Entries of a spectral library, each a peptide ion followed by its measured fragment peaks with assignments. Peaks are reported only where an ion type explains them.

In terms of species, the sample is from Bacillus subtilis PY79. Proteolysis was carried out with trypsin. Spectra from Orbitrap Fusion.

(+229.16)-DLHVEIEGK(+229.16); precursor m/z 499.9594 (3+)
102.0553	1	immonium E
110.0716	24	immonium H
201.1239	3	VE-CO internal
229.1189	3	VE internal
230.1709	13	intact tag
251.1510	1	LH internal
345.1982	23	b1
376.2770	9	y1
430.2877	12	a2
433.2985	31	y2
458.2828	57	b2
544.3312	7	y3-H2O
562.3418	32	y3
567.3470	48	a3
595.3422	100	b3
666.4155	4	a4
675.4261	18	y4
694.4110	13	b4
786.4587	7	y5-H2O
795.4594	4	a5
804.4686	14	y5
823.4537	20	b5
903.5374	3	y6
Confidence in the match: 99%

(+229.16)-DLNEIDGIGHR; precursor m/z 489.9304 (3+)
102.0549	13	immonium E
110.0712	17	immonium H
175.1189	28	y1
195.0877	8	GH internal
230.1703	49	intact tag
345.1976	29	b1
352.1732	8	y3-NH3
369.1993	33	y3
430.2869	9	a2
458.2820	33	b2
539.3059	63	y5
544.3303	12	a3
572.3254	86	b3
637.3086	8	y6-NH3
654.3333	77	y6
673.3734	47	a4
684.3428	7	b4-NH3
701.3683	100	b4
767.4172	10	y7
929.4786	7	b6
986.5021	8	b7
Confidence in the match: 99%

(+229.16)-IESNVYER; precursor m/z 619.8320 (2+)
112.0871	3	immonium R-NH3
136.0758	25	immonium Y
158.0926	8	y1-NH3
175.1192	29	y1
230.1706	43	intact tag
287.1358	4	y2-NH3
304.1627	3	y2
315.2602	9	a1
343.2552	7	b1
450.2000	5	y3-NH3
472.2985	9	b2
559.3312	7	b3
645.3793	7	a4
655.3644	4	b4-H2O
663.3112	3	y5-NH3
673.3743	48	b4
744.4484	10	a5
767.3716	15	y6
772.4432	27	b5
896.4145	17	y7
907.5114	3	a6
935.5055	8	b6
1238.6631	100	p
Confidence in the match: 99%

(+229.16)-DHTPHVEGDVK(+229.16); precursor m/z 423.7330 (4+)
110.0714	12	immonium H
207.1244	15	PH-CO internal
230.1707	20	intact tag
235.1194	9	PH internal
345.1981	15	b1
376.2768	100	y1
454.2626	13	a2
475.3457	32	y2
482.2578	17	b2
555.3109	5	y8++
565.2954	9	b3-H2O
583.3060	24	b3
635.2808	3	PHVEGD internal
662.3491	7	b4-H2O
680.3591	3	b4
789.4240	26	a5
799.4075	11	b5-H2O
817.4188	27	b5
Confidence in the match: 99%

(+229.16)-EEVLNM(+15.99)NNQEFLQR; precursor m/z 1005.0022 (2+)
120.0809	8	immonium F
175.1191	29	y1
230.1704	44	intact tag
286.1516	10	y2-NH3
303.1779	7	y2
331.2183	25	a1
359.2134	36	b1
460.2613	30	a2
488.2560	100	b2
559.3297	29	a3
563.3312	24	y4
587.3247	66	b3
672.4135	8	a4
700.4086	45	b4
786.4568	13	a5
814.4517	30	b5
897.4899	11	b6-CH4SO
934.4738	9	y7
1011.5309	11	b7-CH4SO
1031.4921	10	y8-NH3
1048.5154	14	y8
1131.5533	16	y9-CH4SO
1245.5963	25	y10-CH4SO
1358.6803	22	y11-CH4SO
1457.7454	15	y12-CH4SO
Confidence in the match: 99%

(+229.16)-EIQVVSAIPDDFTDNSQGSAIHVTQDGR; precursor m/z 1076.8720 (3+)
110.0715	12	immonium H
120.0810	7	immonium F
175.1192	9	y1
230.1706	29	intact tag
232.1408	40	y2
328.1146	30	PDD internal
359.2136	21	b1
472.2977	22	b2
576.2751	36	y5
600.3566	100	b3
671.4302	10	a4
675.3434	28	y6
691.2576	9	PDDFTD internal
699.4254	82	b4
798.4937	53	b5
812.4022	39	y7
867.5149	36	b6-H2O
885.5255	54	b6
925.4868	11	y8
928.5671	8	a7
938.5518	57	b7-H2O
956.5621	58	b7
996.5226	10	y9
1069.6454	42	b8
1083.5544	8	y10
1140.5760	26	y11
1268.6305	8	y12
1355.6659	8	y13
Confidence in the match: 99%